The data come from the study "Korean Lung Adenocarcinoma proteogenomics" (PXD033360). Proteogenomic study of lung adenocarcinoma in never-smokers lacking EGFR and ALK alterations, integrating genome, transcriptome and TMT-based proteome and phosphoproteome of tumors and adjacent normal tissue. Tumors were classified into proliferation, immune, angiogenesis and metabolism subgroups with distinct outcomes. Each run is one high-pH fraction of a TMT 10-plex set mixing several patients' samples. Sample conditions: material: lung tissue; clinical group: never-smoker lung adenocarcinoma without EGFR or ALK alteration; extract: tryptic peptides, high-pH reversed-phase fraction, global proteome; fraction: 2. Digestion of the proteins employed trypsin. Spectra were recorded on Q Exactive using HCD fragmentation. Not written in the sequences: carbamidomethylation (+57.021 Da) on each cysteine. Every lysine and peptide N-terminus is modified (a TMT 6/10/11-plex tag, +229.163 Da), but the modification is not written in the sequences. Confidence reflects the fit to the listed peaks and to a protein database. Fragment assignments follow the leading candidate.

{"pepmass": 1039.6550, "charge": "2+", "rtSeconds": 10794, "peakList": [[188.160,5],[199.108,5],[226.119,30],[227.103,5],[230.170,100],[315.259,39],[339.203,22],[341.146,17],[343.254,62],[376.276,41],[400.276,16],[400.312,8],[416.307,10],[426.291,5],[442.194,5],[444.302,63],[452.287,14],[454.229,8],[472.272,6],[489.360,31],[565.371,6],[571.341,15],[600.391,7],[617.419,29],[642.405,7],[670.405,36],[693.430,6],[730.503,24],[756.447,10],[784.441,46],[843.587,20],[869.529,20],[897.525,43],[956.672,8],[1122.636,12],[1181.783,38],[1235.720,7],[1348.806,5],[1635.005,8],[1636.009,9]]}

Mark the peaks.
376.276 y1 +K, 489.360 y2 +L, 617.419 y3 +Q, 730.503 y4 +L, 843.587 y5 +L, 956.672 y6 +I, 1181.783 y8 +PQ, 1635.005 y12, 343.254 b1 +I, 444.302 b2 +T, 784.441 b5 +PEN, 897.525 b6 +L, 1122.636 b8 +PQ, 1235.720 b9 +I, 1348.806 b10 +L, 600.391 y3-NH3, 426.291 b2-H2O, 315.259 a1, 416.307 a2, 756.447 a5, 869.529 a6, 199.108 internal-TP, 226.119 internal-PQ, 227.103 internal-PE, 339.203 internal-LPQ, 341.146 internal-PEN, 442.194 internal-TPEN, 452.287 internal-LPQI, 454.229 internal-PENL, 565.371 internal-PQILL, 693.430 internal-PQILLQ, 230.170 cleaved tag, 1636.009 y12 M+1

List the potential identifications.
ITPENLPQILLQLK
Confidence: 0.99

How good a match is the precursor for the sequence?
Against the calculated m/z of 1039.6531, the error is +1.8 ppm.

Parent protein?
Matrin-3 (MATR3, P43243), residues 133 to 146.